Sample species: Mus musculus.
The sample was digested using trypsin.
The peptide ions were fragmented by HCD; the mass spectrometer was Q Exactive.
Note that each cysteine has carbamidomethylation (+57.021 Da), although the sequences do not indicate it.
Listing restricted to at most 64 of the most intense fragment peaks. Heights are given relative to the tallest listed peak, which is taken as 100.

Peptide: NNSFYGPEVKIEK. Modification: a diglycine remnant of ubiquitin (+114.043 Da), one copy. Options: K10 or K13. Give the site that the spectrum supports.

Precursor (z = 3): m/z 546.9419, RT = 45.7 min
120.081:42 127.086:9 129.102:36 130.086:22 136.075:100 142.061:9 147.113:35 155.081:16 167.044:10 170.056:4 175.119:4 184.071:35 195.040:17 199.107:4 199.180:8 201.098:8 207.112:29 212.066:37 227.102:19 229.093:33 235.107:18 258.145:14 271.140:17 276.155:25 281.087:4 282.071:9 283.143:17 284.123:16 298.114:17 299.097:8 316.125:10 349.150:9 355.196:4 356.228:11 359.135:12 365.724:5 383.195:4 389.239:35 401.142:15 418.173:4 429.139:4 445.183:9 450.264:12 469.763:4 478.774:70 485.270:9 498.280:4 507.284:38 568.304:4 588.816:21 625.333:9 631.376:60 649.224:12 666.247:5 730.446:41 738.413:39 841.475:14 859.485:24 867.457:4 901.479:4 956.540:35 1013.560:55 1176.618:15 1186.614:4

The ion evidence from y_1 at 147.113, y_2 at 276.155 and y_3 at 389.239 matches a modified K10 and not a modification on K13. Modified at K10: NNSFYGPEVK[+114.0429]IEK.

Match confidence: very strong, 99%
Marked peaks: y_1 +K (147.113), y_2 +E (276.155), y_3 +I (389.239), y_4 +K[+114.0429] (631.376), y_5 +V (730.446), y_5^2+ (365.724), y_6 +E (859.485), y_7 +P (956.540), y_7^2+ (478.774), y_8 +G (1013.560), y_8^2+ (507.284), y_9 +Y (1176.618), y_9^2+ (588.816), b_2 +NN (229.093), b_3 +S (316.125), y_1-H2O (129.102), y_1-NH3 (130.086), y_2-H2O (258.145), y_6-H2O (841.475), y_7-H2O^2+ (469.763), y_8-H2O^2+ (498.280), b_2-NH3 (212.066), b_3-H2O (298.114), b_3-NH3 (299.097), b_4-H2O (445.183), b_6-NH3 (666.247), a_2 (201.098), int GP-CO (127.086), int GP (155.081), int PE-CO (199.107), int SF-CO (207.112), int PE (227.102), int SF (235.107), int GPE (284.123), int NSF (349.150), int K[+114.0429]I (356.228), int GPEV (383.195), int K[+114.0429]IE (485.270), int PEVK[+114.0429] (568.304), imm. F (120.081), imm. Y (136.075)